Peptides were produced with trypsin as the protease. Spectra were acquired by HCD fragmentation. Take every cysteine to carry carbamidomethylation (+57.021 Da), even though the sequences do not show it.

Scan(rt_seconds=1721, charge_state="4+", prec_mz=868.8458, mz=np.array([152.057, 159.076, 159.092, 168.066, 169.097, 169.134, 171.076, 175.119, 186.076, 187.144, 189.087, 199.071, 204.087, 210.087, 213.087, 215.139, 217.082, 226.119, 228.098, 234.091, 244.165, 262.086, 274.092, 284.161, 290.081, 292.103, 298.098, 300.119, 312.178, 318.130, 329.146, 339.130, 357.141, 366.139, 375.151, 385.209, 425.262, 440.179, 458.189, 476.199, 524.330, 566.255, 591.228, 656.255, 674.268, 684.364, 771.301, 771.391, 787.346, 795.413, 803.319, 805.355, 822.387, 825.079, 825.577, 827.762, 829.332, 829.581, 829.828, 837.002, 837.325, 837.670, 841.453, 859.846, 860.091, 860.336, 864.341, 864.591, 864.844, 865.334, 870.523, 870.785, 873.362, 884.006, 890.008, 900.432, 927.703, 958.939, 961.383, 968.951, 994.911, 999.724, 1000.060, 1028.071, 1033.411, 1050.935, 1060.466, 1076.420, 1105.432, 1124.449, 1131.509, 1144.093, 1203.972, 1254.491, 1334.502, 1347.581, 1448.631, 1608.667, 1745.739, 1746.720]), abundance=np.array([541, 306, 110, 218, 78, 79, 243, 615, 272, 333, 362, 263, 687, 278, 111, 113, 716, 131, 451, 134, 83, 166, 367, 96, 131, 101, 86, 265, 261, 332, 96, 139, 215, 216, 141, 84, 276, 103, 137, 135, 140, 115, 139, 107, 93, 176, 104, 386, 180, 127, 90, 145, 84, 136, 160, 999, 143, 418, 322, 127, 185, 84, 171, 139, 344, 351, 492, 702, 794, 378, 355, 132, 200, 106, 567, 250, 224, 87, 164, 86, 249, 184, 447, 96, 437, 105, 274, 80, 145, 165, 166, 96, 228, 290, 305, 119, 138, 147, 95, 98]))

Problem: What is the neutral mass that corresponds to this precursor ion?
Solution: The neutral mass is 3471.354 Da, from (m/z − 1.00728) × 4.

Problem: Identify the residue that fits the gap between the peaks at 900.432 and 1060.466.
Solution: Observed difference: 160.034. Matching residue: cysteine (C) with carbamidomethylation. Residue mass: 160.031.

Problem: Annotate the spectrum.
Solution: 175.119 [y1 +R]; 312.178 [y2 +H]; 425.262 [y3 +L]; 524.330 [y4 +V]; 684.364 [y5 +C]; 771.391 [y6 +S]; 900.432 [y7 +E]; 1060.466 [y8 +C]; 1131.509 [y9 +A]; 566.255 [y9(2+)]; 1347.581 [y11 +SE]; 1448.631 [y12 +T]; 1608.667 [y13 +C]; 1745.739 [y14 +H]; 873.362 [y14(2+)]; 994.911 [y16(2+) +GW]; 1203.972 [y19(2+) +CEE]; 1254.491 [y20(2+) +T]; 1334.502 [y21(2+) +C]; 890.008 [y21(3+)]; 927.703 [y22(3+) +I]; 961.383 [y23(3+) +T]; 999.724 [y24(3+) +D]; 1033.411 [y25(3+) +T]; 1076.420 [y26(3+) +E]; 1105.432 [y27(3+) +S]; 829.332 [y27(4+)]; 159.076 [b2 +GT]; 375.151 [b4 +SE]; 476.199 [b5 +T]; 591.228 [b6 +D]; 805.355 [b8 +TI]; 864.844 [y14-NH3(2+)]; 228.098 [b3-H2O]; 357.141 [b4-H2O]; 458.189 [b5-H2O]; 674.268 [b7-H2O]; 787.346 [b8-H2O]; 864.341 [parent-H2O(4+)]; 864.591 [parent-NH3(4+)]; 171.076 [internal TS-H2O]; 187.144 [internal TI-CO]; 189.087 [internal TS]; 199.071 [internal SE-H2O]; 215.139 [internal TI]; 217.082 [internal SE]; 234.091 [internal CT-CO]; 262.086 [internal CT]; 290.081 [internal CE]; 298.098 [internal HC]; 300.119 [internal TSE-H2O]; 318.130 [internal TSE]; 159.092 [W immonium]; 829.581 [y27(4+) 13C]; 829.828 [y27(4+) 13C2]; 1000.060 [y24(3+) 13C]

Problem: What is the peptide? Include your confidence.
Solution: GTSETDTICTCEEGWHCTSEACESCVLHR
Chance of being right: 99%